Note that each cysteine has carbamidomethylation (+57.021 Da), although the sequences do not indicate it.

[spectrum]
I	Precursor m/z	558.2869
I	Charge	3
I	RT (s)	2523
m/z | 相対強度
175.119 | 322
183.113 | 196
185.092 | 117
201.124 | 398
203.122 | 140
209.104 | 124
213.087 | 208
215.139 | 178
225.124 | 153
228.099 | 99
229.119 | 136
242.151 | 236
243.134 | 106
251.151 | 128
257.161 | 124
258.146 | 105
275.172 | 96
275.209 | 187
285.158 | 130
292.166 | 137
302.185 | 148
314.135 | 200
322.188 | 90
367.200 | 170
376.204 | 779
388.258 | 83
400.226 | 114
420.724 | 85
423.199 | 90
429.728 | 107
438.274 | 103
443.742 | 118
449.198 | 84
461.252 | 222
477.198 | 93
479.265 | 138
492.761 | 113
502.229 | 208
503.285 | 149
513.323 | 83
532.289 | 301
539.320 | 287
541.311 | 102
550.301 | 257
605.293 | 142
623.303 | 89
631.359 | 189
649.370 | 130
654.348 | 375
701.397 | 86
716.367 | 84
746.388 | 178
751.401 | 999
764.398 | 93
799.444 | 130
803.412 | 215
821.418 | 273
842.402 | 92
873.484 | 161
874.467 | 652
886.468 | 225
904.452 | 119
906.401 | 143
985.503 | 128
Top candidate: EVLHAVDGTPDTYKK
How sure: 0.90
Molecular formula: C74H117N19O25 | Monoisotopic mass: 1671.8468 Da | Error: -4.7 ppm | Explained intensity: 58% | Cleavages seen: 11 of 14 | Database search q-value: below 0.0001 | Protein's organism: Bombyx mori | Measured neutral mass: 1671.839 Da
Labelled peaks: int(PD-CO) 185.09 | a2 201.12 | int(HA) 209.10 | int(PD) 213.09 | b2 229.12 | int(LH) 251.15 | y2 275.21 | int(YK) 292.17 | int(TPD) 314.14 | int(LHA) 322.19 | y6-H2O^2+ 367.20 | y6^2+ 376.20 | int(HAVD) 423.20 | y3 438.27 | b4-H2O 461.25 | int(PDTY) 477.20 | b4 479.27 | b5-H2O 532.29 | y4 539.32 | b5 550.30 | int(PDTYK) 605.29 | b6-H2O 631.36 | b6 649.37 | y5 654.35 | b7-H2O 746.39 | y6 751.40 | b7 764.40 | b8-H2O 803.41 | b8 821.42 | b9-H2O 904.45

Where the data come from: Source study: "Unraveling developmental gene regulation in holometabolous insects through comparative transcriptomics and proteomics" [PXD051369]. Organism: Bombyx mori. Conditions of this sample: material: whole animal; time: pupa, day 3 post-pupation; stage: pupa. The peptides come from proteins digested with trypsin. The instrument in this experiment was Orbitrap Exploris 480; ions were fragmented by HCD.